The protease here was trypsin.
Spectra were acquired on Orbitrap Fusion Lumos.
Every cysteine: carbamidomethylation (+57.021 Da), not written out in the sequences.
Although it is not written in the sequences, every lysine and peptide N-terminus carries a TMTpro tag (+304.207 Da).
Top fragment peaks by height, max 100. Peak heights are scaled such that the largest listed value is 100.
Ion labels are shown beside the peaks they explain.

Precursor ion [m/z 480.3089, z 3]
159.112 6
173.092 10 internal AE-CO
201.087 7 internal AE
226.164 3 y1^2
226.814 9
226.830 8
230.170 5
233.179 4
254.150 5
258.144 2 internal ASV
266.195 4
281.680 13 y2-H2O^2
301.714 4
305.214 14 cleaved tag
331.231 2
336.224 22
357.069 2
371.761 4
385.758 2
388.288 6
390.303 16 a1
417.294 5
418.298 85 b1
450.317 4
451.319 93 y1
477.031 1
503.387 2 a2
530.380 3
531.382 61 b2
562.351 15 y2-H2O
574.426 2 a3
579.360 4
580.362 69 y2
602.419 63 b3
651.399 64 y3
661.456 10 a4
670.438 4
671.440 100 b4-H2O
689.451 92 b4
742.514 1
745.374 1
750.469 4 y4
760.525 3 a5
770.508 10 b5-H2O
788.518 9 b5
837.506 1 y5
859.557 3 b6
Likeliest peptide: IIASVAEK
Confidence: almost certain
Share of listed intensity explained: 88%
Measured neutral mass: 1437.905 Da